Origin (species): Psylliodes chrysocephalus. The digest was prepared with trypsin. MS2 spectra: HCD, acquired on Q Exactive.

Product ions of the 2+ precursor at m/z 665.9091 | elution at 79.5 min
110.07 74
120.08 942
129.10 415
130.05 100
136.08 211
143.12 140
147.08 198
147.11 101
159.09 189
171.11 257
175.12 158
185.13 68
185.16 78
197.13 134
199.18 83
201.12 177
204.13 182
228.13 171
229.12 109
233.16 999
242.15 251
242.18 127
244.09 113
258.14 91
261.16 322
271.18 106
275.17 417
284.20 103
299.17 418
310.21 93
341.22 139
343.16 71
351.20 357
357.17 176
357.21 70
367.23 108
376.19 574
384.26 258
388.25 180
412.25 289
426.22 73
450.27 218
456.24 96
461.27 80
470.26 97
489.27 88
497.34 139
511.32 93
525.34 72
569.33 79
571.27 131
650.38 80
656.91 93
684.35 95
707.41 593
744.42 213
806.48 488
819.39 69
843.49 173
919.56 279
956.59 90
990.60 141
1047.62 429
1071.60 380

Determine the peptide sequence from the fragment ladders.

The precursor ion at m/z 665.9091 carries charge 2+, so its neutral mass is 1329.804 Da.

Take water plus a proton (19.018) as the start and read the y series from the C-terminus:
y1 147.11: +128.09 = K
y2 204.13: +57.02 = G
y3 351.20: +147.07 = F
y4 450.27: +99.07 = V
y6 650.38: +200.11 = a gap consistent with L/I + S, or T + V
y7 707.41: +57.03 = G
y8 806.48: +99.07 = V
y9 919.56: +113.08 = L/I
y10 990.60: +71.04 = A
y11 1047.62: +57.02 = G
From the last y ion to the whole peptide (MH+): 283.19 = a gap that this step does not resolve

b series | from N-terminus | start H+ (1.007):
b2 171.11: +170.10 = a gap consistent with A + V, or G + L/I
b3 284.20: +113.09 = L/I
b4 341.22: +57.02 = G
b5 412.25: +71.03 = A
b6 525.34: +113.09 = L/I

Sequence with mass gaps: {170.10}LGALVG{200.11}VFGK. I and L are not distinguished.

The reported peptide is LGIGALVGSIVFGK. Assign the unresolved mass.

LG accounts for the 170.10 gap (calc. 170.106).
SI accounts for the 200.11 gap (calc. 200.116).
Peptide mass: 1329.802 Da (calculated).

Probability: 0.99
Ion assignments:
mz,ion
120.08,immonium F
707.41,y7
806.48,y8
1047.62,y11
299.17,int(GIGA)
129.10,y1-H2O
351.20,y3
412.25,b5
919.56,y9
384.26,a5
171.11,b2
242.15,int(IGA)
450.27,y4
204.13,y2
228.13,int(GIG)
990.60,y10
143.12,a2
497.34,a6
341.22,b4
284.20,b3
147.11,y1
656.91,p-H2O²⁺
258.14,int(GSI)
650.38,y6
525.34,b6
357.21,int(LVGS)